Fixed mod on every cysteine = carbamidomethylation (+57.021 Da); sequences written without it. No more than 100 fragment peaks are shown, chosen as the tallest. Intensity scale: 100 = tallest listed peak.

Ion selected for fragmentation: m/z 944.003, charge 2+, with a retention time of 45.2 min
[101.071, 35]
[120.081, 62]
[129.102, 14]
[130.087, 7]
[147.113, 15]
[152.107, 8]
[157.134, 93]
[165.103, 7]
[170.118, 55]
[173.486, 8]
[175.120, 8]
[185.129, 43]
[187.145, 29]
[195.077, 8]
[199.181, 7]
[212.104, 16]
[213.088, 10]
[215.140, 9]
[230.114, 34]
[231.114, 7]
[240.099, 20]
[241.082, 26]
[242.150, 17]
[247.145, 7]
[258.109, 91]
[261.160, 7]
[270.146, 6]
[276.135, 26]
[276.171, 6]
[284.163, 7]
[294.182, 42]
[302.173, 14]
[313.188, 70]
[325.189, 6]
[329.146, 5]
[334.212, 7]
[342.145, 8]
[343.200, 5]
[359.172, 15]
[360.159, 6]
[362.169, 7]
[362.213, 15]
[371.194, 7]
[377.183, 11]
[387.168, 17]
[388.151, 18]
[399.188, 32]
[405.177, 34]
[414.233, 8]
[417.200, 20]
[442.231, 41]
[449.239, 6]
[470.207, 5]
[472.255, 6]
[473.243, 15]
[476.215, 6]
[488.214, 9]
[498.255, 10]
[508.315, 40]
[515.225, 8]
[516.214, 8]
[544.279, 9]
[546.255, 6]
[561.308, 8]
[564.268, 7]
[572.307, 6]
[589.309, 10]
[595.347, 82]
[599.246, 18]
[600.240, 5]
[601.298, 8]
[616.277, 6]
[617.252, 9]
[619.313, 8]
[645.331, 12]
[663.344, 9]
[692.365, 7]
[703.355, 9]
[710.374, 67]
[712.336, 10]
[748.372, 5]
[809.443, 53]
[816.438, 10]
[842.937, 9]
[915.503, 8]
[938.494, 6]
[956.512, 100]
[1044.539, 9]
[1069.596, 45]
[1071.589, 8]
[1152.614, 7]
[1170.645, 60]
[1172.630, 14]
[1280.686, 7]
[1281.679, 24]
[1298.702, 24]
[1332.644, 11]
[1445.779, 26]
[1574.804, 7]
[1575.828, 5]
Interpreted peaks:
101.07 immonium Q
120.08 immonium F
129.10 y1-H2O
130.09 y1-NH3
147.11 y1
157.13 a2
185.13 b2
187.15 int TL-CO
212.10 int QT-H2O
215.14 int TL
230.11 int QT
240.10 int QE-H2O
242.15 int IQ
247.15 int FV
258.11 int QE
261.16 int LF
276.14 int FQ
276.17 y2-H2O
284.16 int SK(+86.04)-H2O
294.18 y2
302.17 int SK(+86.04)
313.19 b3
325.19 int QTL-H2O
343.20 int QTL
359.17 int FQT-H2O
362.17 int FVD
371.19 int IQE
377.18 int FQT
387.17 int QEF-H2O
399.19 int DSK(+86.04)-H2O
405.18 int QEF
414.23 a4
417.20 int DSK(+86.04)
442.23 b4
449.24 int SK(+86.04)F
508.32 y3
564.27 int DSK(+86.04)F
595.35 y4
692.37 y5-H2O
710.37 y5
809.44 y6
842.94 y13-H2O 2+
938.49 y7-H2O
956.51 y7
1069.60 y8
1170.65 y9
1280.69 y10-H2O
1281.68 y10-NH3
1298.70 y10
1445.78 y11
1574.80 y12
Putative peptide: AIQEFQTLFVDSK(+86.04)FK (prob. 90%)
Formula: C89H135N19O26 | Matched intensity: 75% | Protein's organism: Mus musculus | Order taken from the database: A1-I2

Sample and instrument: This one is from Mus musculus. The peptides come from proteins digested with trypsin. Data were collected with HCD fragmentation on Q Exactive Plus.